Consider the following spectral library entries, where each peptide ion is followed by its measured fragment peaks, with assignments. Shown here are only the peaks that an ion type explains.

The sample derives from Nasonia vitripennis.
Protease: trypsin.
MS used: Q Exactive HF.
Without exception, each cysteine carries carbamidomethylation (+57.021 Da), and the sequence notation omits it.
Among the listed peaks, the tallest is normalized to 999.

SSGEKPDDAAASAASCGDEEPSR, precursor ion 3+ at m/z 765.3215
{159.076, 86} (int. AS)
{175.071, 46} (b2)
{175.118, 43} (y1)
{212.103, 104} (int. AAS-H2O)
{230.113, 78} (int. AAS)
{248.069, 46} (int. SC)
{333.086, 33} (int. CGD)
{342.175, 54} (y3-NH3)
{359.203, 564} (y3)
{361.133, 59} (b4)
{399.149, 35} (int. PDDA)
{420.115, 21} (int. SCGD)
{444.189, 181} (b9^2)
{470.187, 51} (int. PDDAA)
{470.699, 22} (b10-H2O^2)
{475.188, 100} (y8^2)
{479.709, 257} (b10^2)
{488.246, 214} (y4)
{506.220, 51} (b11-H2O^2)
{515.229, 159} (b11^2)
{518.699, 73} (y9^2)
{541.227, 106} (int. PDDAAA)
{545.216, 45} (y10-H2O^2)
{549.738, 463} (b12-H2O^2)
{558.742, 117} (b12^2)
{585.257, 178} (b13-H2O^2)
{599.276, 57} (y5-H2O)
{617.288, 243} (y5)
{732.317, 106} (y6)
{789.336, 627} (y7)
{816.334, 86} (b8)
{869.354, 46} (b9-H2O)
{887.373, 349} (b9)
{931.359, 22} (y8-H2O)
{940.389, 41} (b10-H2O)
{949.367, 465} (y8)
{958.409, 358} (b10)
{1011.438, 26} (b11-H2O)
{1018.388, 47} (y9-H2O)
{1029.446, 228} (b11)
{1036.398, 999} (y9)
{1089.416, 66} (y10-H2O)
{1098.469, 129} (b12-H2O)
{1107.436, 631} (y10)
{1116.474, 83} (b12)
{1178.465, 171} (y11)
{1187.520, 101} (b13)
{1247.485, 44} (y12-H2O)
{1258.560, 93} (b14)
{1265.508, 150} (y12)
{1327.560, 37} (b15-H2O)
{1336.530, 22} (y13)
Confidence in the match: 99%

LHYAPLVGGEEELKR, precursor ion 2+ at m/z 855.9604
{136.076, 17} (immonium Y)
{175.119, 95} (y1)
{223.155, 110} (a2)
{251.150, 826} (b2)
{273.134, 21} (int. HY-CO)
{301.129, 59} (int. HY)
{372.166, 55} (int. HYA)
{396.203, 28} (b3-H2O)
{414.213, 721} (b3)
{416.298, 34} (y3)
{457.255, 51} (a4)
{485.250, 322} (b4)
{545.340, 30} (y4)
{613.840, 54} (y11^2)
{649.362, 27} (y12^2)
{674.390, 29} (y5)
{695.381, 35} (b6)
{730.894, 32} (y13^2)
{731.391, 37} (y13^2 13C)
{766.461, 17} (a7)
{794.460, 68} (b7)
{799.424, 99} (y14^2)
{860.447, 41} (y7)
{917.467, 238} (y8)
{1016.535, 89} (y9)
{1129.625, 48} (y10)
{1209.646, 22} (y11-NH3)
{1226.672, 999} (y11)
{1280.695, 22} (y12-NH3)
{1297.712, 381} (y12)
{1460.774, 459} (y13)
Confidence in the match: 99%